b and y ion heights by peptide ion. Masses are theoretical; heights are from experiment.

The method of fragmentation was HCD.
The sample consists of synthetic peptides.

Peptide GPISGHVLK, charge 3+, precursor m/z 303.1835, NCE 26
147.11 = 0.270 "y1"
155.08 = 0.340 "b2"
248.67 = 0.160 "y4++"
260.20 = 0.150 "y2"
268.17 = 0.010 "b3"
275.14 = 0.010 "b6++"
277.18 = 0.120 "y5++"
320.69 = 0.470 "y6++"
355.20 = 0.020 "b4"
359.27 = 0.150 "y3"
377.23 = 0.130 "y7++"
496.32 = 0.070 "y4"
549.28 = 0.010 "b6"
553.35 = 0.250 "y5"
640.38 = 1.000 "y6"
753.46 = 0.030 "y7"

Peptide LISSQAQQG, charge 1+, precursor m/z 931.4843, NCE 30
204.10 = 0.640 "y2"
227.18 = 0.830 "b2"
314.21 = 0.530 "b3"
332.16 = 0.590 "y3"
403.19 = 0.340 "y4"
529.30 = 0.630 "b5"
531.25 = 0.230 "y5"
600.34 = 1.000 "b6"
728.39 = 0.550 "b7"
856.45 = 0.230 "b8"

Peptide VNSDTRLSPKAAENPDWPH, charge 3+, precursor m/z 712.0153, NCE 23
156.08 = 0.400 "y1"
253.13 = 1.000 "y2"
439.21 = 0.200 "y3"
585.32 = 0.200 "b11++"
651.29 = 0.400 "y5"
685.36 = 0.200 "b13++"
742.38 = 0.200 "b14++"
848.42 = 0.800 "b16++"
873.44 = 0.400 "b8"
941.46 = 0.600 "b17++"

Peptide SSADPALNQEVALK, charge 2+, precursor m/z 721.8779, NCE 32
147.11 = 0.180 "y1"
175.07 = 0.520 "b2"
246.11 = 0.140 "b3"
260.20 = 0.100 "y2"
331.23 = 0.220 "y3"
361.14 = 0.370 "b4"
430.30 = 0.130 "y4"
458.19 = 0.040 "b5"
529.23 = 0.090 "b6"
541.81 = 1.000 "y10++"
559.34 = 0.100 "y5"
599.33 = 0.060 "y11++"
642.31 = 0.070 "b7"
687.40 = 0.120 "y6"
756.35 = 0.010 "b8"
801.45 = 0.430 "y7"
914.53 = 0.350 "y8"
985.57 = 0.220 "y9"
1082.62 = 0.860 "y10"
1197.65 = 0.100 "y11"
1268.68 = 0.050 "y12"

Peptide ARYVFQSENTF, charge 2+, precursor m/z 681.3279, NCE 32
166.09 = 0.450 "y1"
228.15 = 0.120 "b2"
267.13 = 0.520 "y2"
319.18 = 0.020 "b5++"
381.18 = 0.040 "y3"
383.21 = 0.040 "b6++"
391.21 = 0.110 "b3"
426.72 = 0.040 "b7++"
490.28 = 0.560 "b4"
548.26 = 0.020 "b9++"
597.25 = 0.010 "y5"
598.79 = 0.100 "b10++"
637.35 = 0.650 "b5"
765.40 = 0.940 "b6"
852.44 = 0.380 "b7"
981.48 = 1.000 "b8"
1095.52 = 0.740 "b9"
1196.57 = 0.070 "b10"

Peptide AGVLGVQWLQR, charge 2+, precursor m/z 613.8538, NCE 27
175.12 = 0.080 "y1"
228.13 = 0.570 "b3"
303.18 = 0.120 "y2"
341.22 = 0.100 "b4"
365.70 = 0.010 "y5++"
398.24 = 0.140 "b5"
415.24 = 0.020 "y6++"
416.26 = 0.100 "y3"
497.31 = 0.090 "b6"
500.29 = 0.270 "y8++"
549.82 = 0.030 "y9++"
602.34 = 0.240 "y4"
625.37 = 0.030 "b7"
730.40 = 0.440 "y5"
811.45 = 0.030 "b8"
829.47 = 0.180 "y6"
886.49 = 1.000 "y7"
924.53 = 0.030 "b9"
999.57 = 0.260 "y8"
1052.59 = 0.010 "b10"

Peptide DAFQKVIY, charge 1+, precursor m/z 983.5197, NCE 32
187.07 = 0.100 "b2"
295.17 = 0.040 "y2"
334.14 = 0.440 "b3"
462.20 = 0.350 "b4"
522.33 = 0.140 "y4"
590.29 = 0.130 "b5"
650.39 = 0.030 "y5"
689.36 = 1.000 "b6"
802.45 = 0.230 "b7"

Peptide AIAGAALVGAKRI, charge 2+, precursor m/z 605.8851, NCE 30
185.13 = 0.290 "b2"
256.17 = 0.110 "b3"
313.19 = 0.100 "b4"
378.76 = 0.030 "y7++"
384.22 = 0.140 "b5"
414.28 = 0.100 "y8++"
449.80 = 0.120 "y9++"
455.26 = 0.180 "b6"
478.31 = 0.330 "y10++"
513.82 = 1.000 "y11++"
540.34 = 0.090 "b12++"
570.37 = 0.140 "y12++"
756.51 = 0.400 "y7"
827.55 = 0.400 "y8"
898.58 = 0.080 "y9"
955.60 = 0.320 "y10"
1026.64 = 0.500 "y11"

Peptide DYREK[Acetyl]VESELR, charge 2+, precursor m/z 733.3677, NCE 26
175.12 = 0.030 "y1"
288.20 = 0.130 "y2"
504.28 = 0.050 "y4"
594.32 = 0.020 "y9++"
633.32 = 0.010 "y5"
675.85 = 1.000 "y10++"
902.49 = 0.010 "y7"
962.46 = 0.040 "b7"
1031.54 = 0.020 "y8"
1178.53 = 0.130 "b9"
1291.62 = 0.030 "b10"

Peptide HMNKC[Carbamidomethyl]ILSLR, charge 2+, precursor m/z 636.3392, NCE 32
175.12 = 0.270 "y1"
269.11 = 0.650 "b2"
375.24 = 0.100 "y3"
383.15 = 0.060 "b3"
488.32 = 0.060 "y4"
502.29 = 0.050 "y8++"
511.24 = 0.070 "b4"
549.28 = 0.040 "b9++"
567.81 = 0.230 "y9++"
601.40 = 0.080 "y5"
761.43 = 0.260 "y6"
889.53 = 0.240 "y7"
897.44 = 0.070 "b7"
1003.57 = 1.000 "y8"
1097.56 = 0.070 "b9"
1134.61 = 0.450 "y9"

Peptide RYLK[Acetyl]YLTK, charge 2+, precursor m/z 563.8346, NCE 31
147.11 = 0.470 "y1"
248.16 = 0.700 "y2"
302.18 = 0.380 "b4++"
361.24 = 0.130 "y3"
383.72 = 0.070 "b5++"
433.26 = 0.080 "b3"
440.26 = 0.010 "b6++"
490.78 = 0.330 "b7++"
524.31 = 0.090 "y4"
603.36 = 0.610 "b4"
694.41 = 0.040 "y5"
766.42 = 1.000 "b5"
807.50 = 0.040 "y6"
879.51 = 0.930 "b6"
970.56 = 0.050 "y7"
980.56 = 0.470 "b7"

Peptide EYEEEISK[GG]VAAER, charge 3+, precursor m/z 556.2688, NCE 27
175.12 = 0.100 "y1"
223.62 = 0.040 "y4++"
273.16 = 0.030 "y5++"
293.11 = 0.070 "b2"
304.16 = 0.080 "y2"
375.20 = 0.400 "y3"
394.22 = 0.160 "y6++"
422.16 = 0.030 "b3"
437.74 = 0.250 "y7++"
446.24 = 1.000 "y4"
494.28 = 0.110 "y8++"
545.30 = 0.580 "y5"
551.20 = 0.020 "b4"
558.80 = 0.070 "y9++"
623.33 = 0.110 "y10++"
680.24 = 0.030 "b5"
687.85 = 0.130 "y11++"
769.38 = 0.020 "y12++"
787.44 = 0.060 "y6"
793.33 = 0.030 "b6"
874.47 = 0.200 "y7"
987.56 = 0.040 "y8"
1116.60 = 0.020 "y9"

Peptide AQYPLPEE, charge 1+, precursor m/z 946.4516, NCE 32
200.10 = 0.270 "b2"
277.10 = 0.040 "y2"
363.17 = 0.140 "b3"
374.16 = 1.000 "y3"
460.22 = 0.060 "b4"
487.24 = 0.050 "y4"
573.30 = 0.030 "b5"
584.29 = 0.140 "y5"
747.36 = 0.070 "y6"

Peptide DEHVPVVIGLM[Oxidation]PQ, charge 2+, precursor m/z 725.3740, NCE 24
147.08 = 0.030 "y1"
244.13 = 1.000 "y2"
382.14 = 0.030 "b3"
391.16 = 0.090 "y3"
473.75 = 0.020 "b9++"
481.20 = 0.120 "b4"
530.30 = 0.050 "b10++"
561.27 = 0.070 "y5"
603.81 = 0.040 "b11++"
674.35 = 0.050 "y6"
677.33 = 0.040 "b6"
773.42 = 0.020 "y7"
776.39 = 0.060 "b7"
889.48 = 0.120 "b8"
946.50 = 0.030 "b9"
969.54 = 0.030 "y9"
1059.58 = 0.070 "b10"
1206.62 = 0.410 "b11"